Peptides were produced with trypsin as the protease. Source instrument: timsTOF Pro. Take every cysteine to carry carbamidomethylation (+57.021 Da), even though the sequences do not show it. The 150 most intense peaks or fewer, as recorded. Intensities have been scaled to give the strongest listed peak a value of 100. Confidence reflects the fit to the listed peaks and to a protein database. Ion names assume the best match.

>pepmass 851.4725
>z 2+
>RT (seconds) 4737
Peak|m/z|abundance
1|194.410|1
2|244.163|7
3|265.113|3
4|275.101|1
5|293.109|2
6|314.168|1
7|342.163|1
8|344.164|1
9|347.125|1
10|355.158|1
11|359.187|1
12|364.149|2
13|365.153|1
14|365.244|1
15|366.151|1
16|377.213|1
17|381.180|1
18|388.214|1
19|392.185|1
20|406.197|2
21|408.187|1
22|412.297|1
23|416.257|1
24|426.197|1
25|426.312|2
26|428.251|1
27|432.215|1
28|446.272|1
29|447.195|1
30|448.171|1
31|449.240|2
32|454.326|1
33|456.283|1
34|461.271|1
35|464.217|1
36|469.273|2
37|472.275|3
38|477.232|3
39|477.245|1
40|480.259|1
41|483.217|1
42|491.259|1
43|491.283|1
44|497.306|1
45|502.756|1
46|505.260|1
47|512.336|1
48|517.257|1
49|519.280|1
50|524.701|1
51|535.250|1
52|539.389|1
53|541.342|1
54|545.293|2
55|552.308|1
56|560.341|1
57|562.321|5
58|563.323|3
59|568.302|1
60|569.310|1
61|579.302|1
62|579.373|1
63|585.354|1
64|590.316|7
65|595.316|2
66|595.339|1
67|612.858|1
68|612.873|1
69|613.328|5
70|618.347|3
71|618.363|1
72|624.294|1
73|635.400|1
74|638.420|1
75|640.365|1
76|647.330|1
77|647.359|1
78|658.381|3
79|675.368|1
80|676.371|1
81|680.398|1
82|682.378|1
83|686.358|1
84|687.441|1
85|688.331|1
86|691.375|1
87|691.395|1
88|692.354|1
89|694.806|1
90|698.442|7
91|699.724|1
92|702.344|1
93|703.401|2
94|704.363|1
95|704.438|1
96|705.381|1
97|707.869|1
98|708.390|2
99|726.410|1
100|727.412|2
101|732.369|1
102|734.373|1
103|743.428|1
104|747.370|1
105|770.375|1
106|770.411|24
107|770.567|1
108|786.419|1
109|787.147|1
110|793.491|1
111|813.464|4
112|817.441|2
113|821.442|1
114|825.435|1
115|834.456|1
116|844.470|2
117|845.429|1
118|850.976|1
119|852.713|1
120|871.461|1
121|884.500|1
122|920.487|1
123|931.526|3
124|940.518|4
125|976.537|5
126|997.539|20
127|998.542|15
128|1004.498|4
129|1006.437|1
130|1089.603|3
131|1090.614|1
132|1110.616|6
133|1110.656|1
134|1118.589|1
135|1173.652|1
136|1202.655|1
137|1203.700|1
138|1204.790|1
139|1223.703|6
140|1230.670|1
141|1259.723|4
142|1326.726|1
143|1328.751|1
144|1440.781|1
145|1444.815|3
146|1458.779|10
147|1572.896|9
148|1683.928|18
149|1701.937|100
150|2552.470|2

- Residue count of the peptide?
  15 amino acid residues.

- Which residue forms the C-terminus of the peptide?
  The residue is lysine (K).

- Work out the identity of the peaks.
  244.163 (y2) | 342.163 (y3-NH3) | 359.187 (y3) | 426.197 (b4-NH3) | 472.275 (y4) | 480.259 (y8-NH3^2) | 483.217 (b5-NH3) | 502.756 (b9^2) | 505.260 (internal LLYD) | 585.354 (y5) | 595.316 (b6-H2O) | 613.328 (b6) | 698.442 (y6) | 708.390 (b7-H2O) | 726.410 (b7) | 813.464 (y7) | 871.461 (b8-H2O) | 976.537 (y8) | 1004.498 (b9) | 1089.603 (y9) | 1090.614 (y9 isotope) | 1230.670 (b11) | 1259.723 (y11) | 1326.726 (b12-NH3) | 1440.781 (b13-H2O) | 1444.815 (y13) | 1458.779 (b13) | 1572.896 (y14) | 1701.937 (parent)

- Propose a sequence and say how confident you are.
  EKGQGLLYDLILDPK, very high
Likely co-fragmented peptide: YEALLLGGLPQEGLAR [z=2] - 364.149 (b3) | 416.257 (y4) | 477.232 (b4) | 590.316 (b5) | 703.401 (b6) | 770.411 (y7) | 817.441 (b8) | 940.518 (y9) | 997.539 (y10) | 1110.616 (y11) | 1223.703 (y12)